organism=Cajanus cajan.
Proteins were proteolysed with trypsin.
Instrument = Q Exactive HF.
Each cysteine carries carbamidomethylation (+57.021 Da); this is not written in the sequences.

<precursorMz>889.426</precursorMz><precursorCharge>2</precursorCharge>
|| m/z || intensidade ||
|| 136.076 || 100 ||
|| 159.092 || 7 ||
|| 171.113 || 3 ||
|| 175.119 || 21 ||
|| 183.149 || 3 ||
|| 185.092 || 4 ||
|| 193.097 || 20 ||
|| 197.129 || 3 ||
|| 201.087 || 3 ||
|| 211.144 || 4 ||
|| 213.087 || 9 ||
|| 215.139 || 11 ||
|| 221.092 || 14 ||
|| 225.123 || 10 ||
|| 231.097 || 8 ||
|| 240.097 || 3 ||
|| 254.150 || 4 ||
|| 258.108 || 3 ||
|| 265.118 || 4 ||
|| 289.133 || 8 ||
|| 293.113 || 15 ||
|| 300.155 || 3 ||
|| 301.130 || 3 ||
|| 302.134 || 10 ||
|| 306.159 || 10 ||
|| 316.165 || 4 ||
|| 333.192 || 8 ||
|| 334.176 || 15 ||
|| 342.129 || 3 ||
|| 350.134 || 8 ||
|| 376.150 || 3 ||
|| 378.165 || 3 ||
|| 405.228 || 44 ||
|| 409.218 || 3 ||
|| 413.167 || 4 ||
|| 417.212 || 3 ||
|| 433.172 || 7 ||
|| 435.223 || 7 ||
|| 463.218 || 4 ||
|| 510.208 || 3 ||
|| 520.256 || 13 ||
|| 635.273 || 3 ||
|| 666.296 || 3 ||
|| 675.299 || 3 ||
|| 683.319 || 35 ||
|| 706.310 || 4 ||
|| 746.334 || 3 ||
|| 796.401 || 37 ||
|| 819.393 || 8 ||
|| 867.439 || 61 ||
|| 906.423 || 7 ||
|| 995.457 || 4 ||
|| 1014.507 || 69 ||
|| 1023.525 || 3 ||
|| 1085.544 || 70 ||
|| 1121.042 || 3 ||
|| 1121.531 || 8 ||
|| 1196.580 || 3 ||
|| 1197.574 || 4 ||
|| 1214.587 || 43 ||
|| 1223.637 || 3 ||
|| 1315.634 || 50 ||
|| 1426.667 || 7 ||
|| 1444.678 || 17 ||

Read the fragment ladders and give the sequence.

Precursor m/z = 889.426, charge = 2+, neutral mass = 1776.837 Da.

In the y series, reading runs from the C-terminus and begins at water plus a proton (19.018):
y1 175.119: +156.101 = R
y2 306.159: +131.040 = M
y3 405.228: +99.069 = V
y4 520.256: +115.028 = D
y5 683.319: +163.063 = Y
y6 796.401: +113.082 = L/I
y7 867.439: +71.038 = A
y8 1014.507: +147.068 = F
y9 1085.544: +71.037 = A
y10 1214.587: +129.043 = E
y11 1315.634: +101.047 = T
y12 1444.678: +129.044 = E
What remains between the final y ion and the whole peptide (MH+)? 333.17 = possibly F + W (order not shown)

From a start of one proton (1.007), the b ions read from the N-terminal end:
b2 171.113: +170.106 = possibly A + V, or G + L/I (order not shown)
b3 334.176: +163.063 = Y
b4 463.218: +129.042 = E

Result: [gap 170.106]YETEAFALYDVMR, incomplete where a mass is shown. Each L may be isoleucine.

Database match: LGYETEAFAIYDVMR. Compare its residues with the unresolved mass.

170.106 Da is LG, whose residues add up to 170.106.
Whole peptide: calculated 1776.839 Da, measured 1776.837.

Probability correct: 0.99
Marked peaks:
Y immonium	136.08
b2	171.11
y1	175.12
internal GY-28	193.10
internal EA	201.09
internal ET-18	213.09
internal GY	221.09
internal ET	231.10
internal YE-28	265.12
y2-17	289.13
internal YE	293.11
internal TEA	302.13
y2	306.16
b3-18	316.17
b3	334.18
internal GYE	350.13
internal YDV	378.17
y3	405.23
a4	435.22
b4	463.22
y4	520.26
y5-17	666.30
b6-18	675.30
y5	683.32
b7-18	746.33
y6	796.40
y7	867.44
y8	1014.51
y9	1085.54
y10-18	1196.58
y10-18 iso1	1197.57
y10	1214.59
y11	1315.63
y12-18	1426.67
y12	1444.68